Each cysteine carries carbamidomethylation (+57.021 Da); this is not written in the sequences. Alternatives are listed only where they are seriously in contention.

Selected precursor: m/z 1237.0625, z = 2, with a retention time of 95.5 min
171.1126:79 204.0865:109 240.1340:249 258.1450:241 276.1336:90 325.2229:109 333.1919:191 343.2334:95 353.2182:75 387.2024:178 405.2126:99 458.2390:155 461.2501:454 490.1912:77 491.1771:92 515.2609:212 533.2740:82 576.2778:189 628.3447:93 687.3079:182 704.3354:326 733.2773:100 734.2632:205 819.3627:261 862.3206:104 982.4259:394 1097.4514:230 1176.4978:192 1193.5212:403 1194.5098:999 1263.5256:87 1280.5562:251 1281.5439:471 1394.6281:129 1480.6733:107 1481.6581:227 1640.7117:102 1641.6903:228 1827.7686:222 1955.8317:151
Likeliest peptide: IGSIFGAWCSLSPN[Deamidated]YDQDGAWK (98%)
Modified residues: deamidation on N14 | Elemental formula: C112H157N27O35S | Matched intensity: 77% | Backbone bonds with an ion: 16 of 21 | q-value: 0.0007 | Residues the ladder does not order: I1-G2, I4-F5, G6-A7, G19-A20, W21-K22
Peaks accounted for:
b2	171.1126
b3-H2O	240.1340
b3	258.1450
internal FGA	276.1336
y2	333.1919
b4-H2O	353.2182
y3-NH3	387.2024
internal GSIF	405.2126
y4	461.2501
internal PN[Deamidated]YD	491.1771
y5	576.2778
b7-H2O	628.3447
y6-NH3	687.3079
y6	704.3354
internal PN[Deamidated]YDQD	734.2632
y7	819.3627
y8	982.4259
y9	1097.4514
y10-H2O	1176.4978
y10	1194.5098
y11-H2O	1263.5256
y11	1281.5439
y12	1394.6281
y13	1481.6581
y14	1641.6903
y15	1827.7686
y17	1955.8317

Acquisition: The sample under study is from Ovis aries. Sample details: strain: hair sheep. The protease here was trypsin. Acquired on Q Exactive Plus.